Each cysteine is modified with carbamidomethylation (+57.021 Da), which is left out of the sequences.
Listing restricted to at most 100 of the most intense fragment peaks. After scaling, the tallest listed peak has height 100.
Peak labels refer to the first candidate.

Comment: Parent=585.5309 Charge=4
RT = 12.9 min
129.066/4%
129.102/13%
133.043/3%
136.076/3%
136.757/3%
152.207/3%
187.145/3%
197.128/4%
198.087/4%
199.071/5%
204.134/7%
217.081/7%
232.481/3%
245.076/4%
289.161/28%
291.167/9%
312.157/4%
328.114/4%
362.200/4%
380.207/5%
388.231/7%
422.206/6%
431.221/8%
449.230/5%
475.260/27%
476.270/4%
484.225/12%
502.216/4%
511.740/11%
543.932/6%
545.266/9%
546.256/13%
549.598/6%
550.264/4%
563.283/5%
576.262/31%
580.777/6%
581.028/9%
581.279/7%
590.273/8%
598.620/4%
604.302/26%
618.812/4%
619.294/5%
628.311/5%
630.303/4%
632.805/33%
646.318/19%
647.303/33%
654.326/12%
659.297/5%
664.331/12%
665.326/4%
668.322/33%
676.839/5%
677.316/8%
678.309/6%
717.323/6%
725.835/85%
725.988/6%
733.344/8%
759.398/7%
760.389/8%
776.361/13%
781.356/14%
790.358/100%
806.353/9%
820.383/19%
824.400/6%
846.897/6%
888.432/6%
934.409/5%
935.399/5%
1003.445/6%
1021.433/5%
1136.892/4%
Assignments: 204.134 (y2 +GK); 291.167 (y3 +S); 362.200 (y4 +A); 449.230 (y5 +S); 546.256 (y6 +N[-17.0265]); 647.303 (y7 +T); 760.389 (y8 +I); 511.740 (b8²⁺); 576.262 (b9²⁺ +E); 632.805 (b10²⁺ +L); 422.206 (b10³⁺); 668.322 (b11²⁺ +A); 725.835 (b12²⁺ +D); 484.225 (b12³⁺); 790.358 (b13²⁺ +E); 846.897 (b14²⁺ +I); 598.620 (b15³⁺ +T); 129.102 (y1-H2O); 431.221 (y5-H2O); 604.302 (b5-H2O); 733.344 (b6-H2O); 717.323 (b12-NH3²⁺); 781.356 (b13-H2O²⁺); 888.432 (b15-H2O²⁺); 581.028 (parent-H2O⁴⁺); 581.279 (parent-NH3⁴⁺); 199.071 (int(TN[-17.0265])); 217.081 (int(DE-CO)); 245.076 (int(DE)); 312.157 (int(ITN[-17.0265]))
Shortlist: {"RHAEQERDELADEITN[-17.0265]SASGK": "long shot, 35%"}
Neutral mass: 2338.094 Da

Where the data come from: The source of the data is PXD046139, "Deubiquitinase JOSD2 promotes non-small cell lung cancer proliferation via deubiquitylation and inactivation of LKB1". The sample was sourced from Homo sapiens. Sample conditions: material: cell lysate affinity pull-down. Cleavage enzyme: trypsin. Instrument and fragmentation method: Q Exactive Plus, HCD.